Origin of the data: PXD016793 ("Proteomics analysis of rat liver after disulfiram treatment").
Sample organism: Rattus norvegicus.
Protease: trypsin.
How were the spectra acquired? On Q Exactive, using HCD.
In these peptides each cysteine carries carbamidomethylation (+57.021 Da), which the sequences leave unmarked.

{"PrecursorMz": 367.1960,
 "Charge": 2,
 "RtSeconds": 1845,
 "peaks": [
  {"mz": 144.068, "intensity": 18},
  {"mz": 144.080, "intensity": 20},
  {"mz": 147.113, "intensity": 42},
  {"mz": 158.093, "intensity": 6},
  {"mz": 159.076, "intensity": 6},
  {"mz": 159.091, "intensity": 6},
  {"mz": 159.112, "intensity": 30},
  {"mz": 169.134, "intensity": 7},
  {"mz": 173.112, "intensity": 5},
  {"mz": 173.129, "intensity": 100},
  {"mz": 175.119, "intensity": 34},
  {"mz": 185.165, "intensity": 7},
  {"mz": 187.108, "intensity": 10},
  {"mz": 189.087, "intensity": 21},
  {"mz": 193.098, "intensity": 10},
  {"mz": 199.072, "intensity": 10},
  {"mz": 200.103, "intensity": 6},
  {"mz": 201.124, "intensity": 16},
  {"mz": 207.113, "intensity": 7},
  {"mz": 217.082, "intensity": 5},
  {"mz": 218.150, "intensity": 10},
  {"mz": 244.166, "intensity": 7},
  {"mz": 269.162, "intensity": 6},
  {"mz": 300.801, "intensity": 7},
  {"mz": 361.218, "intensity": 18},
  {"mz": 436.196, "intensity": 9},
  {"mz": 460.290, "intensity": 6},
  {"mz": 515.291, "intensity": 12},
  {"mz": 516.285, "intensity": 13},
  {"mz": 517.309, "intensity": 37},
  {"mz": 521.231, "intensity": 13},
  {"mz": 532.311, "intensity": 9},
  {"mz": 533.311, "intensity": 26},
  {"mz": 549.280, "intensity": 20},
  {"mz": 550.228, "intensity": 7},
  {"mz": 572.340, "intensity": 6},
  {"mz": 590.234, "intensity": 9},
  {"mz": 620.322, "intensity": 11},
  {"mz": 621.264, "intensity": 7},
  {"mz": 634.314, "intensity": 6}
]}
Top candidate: DTGVSVR [highly likely]
Mods: none; Elemental formula: C29H52N10O12; Calculated mass: 732.3766 Da; Bonds covered: 4 of 6; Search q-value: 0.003; Residues the ladder does not order: D1-T2, S5-V6
What each peak is: 158.093 (y1-NH3) | 175.119 (y1) | 189.087 (a2) | 199.072 (b2-H2O) | 217.082 (b2) | 361.218 (y3) | 460.290 (y4) | 517.309 (y5)